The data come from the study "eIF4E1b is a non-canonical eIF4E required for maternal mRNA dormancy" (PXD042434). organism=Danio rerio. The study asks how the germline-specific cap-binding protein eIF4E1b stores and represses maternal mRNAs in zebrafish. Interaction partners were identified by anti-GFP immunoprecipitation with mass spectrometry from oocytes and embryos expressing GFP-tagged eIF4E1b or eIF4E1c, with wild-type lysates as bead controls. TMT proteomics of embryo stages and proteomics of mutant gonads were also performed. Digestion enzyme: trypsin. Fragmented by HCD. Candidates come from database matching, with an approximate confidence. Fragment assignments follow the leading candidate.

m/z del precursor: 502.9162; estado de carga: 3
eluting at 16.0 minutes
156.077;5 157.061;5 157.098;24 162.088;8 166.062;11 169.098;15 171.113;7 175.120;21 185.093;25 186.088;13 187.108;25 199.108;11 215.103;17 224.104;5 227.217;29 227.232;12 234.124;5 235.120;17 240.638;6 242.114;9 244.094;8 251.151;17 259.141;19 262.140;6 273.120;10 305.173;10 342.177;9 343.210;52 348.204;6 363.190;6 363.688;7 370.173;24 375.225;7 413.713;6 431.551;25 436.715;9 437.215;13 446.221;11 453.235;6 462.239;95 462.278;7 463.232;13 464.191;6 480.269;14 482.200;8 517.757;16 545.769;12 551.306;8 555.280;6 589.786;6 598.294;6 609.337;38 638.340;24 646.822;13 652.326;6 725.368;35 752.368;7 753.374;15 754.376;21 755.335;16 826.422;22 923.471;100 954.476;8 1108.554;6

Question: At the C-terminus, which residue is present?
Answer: Arginine (R).

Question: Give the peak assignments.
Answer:
mz,ion
175.120,y1
343.210,y3
480.269,y4
240.638,y4²⁺
551.306,y5
638.340,y6
725.368,y7
363.190,y7²⁺
826.422,y8
413.713,y8²⁺
923.471,y9
462.239,y9²⁺
1108.554,y11
598.294,y12²⁺
646.822,y13²⁺
431.551,y13³⁺
215.103,b2
453.235,y9-H2O²⁺
517.757,y10-NH3²⁺
545.769,y11-H2O²⁺
589.786,y12-NH3²⁺
187.108,a2
157.098,int. PS-CO
169.098,int. PA
171.113,int. PT-CO
185.093,int. PS
186.088,int. GQ
199.108,int. PT
224.104,int. PSG-H2O
235.120,int. HP
242.114,int. PSG
273.120,int. SGQ
370.173,int. PSGQ

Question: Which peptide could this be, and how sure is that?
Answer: VDPSGQPTSSAHPAR, probability 99%